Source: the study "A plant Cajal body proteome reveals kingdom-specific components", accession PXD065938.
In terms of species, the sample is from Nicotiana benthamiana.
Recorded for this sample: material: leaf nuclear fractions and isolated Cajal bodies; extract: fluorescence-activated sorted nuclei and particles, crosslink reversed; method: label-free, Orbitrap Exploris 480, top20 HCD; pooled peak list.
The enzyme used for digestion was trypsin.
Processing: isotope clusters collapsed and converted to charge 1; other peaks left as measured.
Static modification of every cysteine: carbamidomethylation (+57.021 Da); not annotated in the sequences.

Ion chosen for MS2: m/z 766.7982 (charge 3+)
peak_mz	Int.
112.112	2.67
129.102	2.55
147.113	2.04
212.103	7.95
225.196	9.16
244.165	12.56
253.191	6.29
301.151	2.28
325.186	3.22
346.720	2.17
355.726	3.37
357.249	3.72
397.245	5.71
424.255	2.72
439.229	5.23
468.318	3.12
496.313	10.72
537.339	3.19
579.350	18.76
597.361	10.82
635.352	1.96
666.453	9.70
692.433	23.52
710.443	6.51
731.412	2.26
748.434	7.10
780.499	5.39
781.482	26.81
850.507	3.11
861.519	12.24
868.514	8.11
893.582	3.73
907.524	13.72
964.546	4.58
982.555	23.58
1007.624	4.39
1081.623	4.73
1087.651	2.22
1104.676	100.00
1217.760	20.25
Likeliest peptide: (+26.02)-LLSGVTIASGGVLPNINPVLLPK (90%)
PTMs: an acetaldehyde adduct on the N-terminus
Monoisotopic mass: 2297.3723 Da
Explained intensity: 92%
Backbone bonds with an ion: 17 of 22
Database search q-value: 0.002
Observed mass: 2297.373 Da
Fragment matches:
ion	m/z
y10	1104.676
b8	781.482
b11	982.555
b7-H2O	692.433
y11	1217.760
b6-H2O	579.350
b10-H2O	907.524
y2	244.165
b6	597.361
b5	496.313
y6	666.453
a2	225.196
b9	868.514
PN internal	212.103
b7	710.443
b2	253.191
b4	397.245
y7	780.499
PNIN internal	439.229
b12	1081.623
b11-H2O	964.546
y9	1007.624
y8	893.582
y3	357.249
LPN internal	325.186
a5	468.318
b9-H2O	850.507
VLPN internal	424.255
a1	112.112
y1-H2O	129.102
SGGV internal	301.151
y10-NH3	1087.651
y1	147.113
PNINPV internal	635.352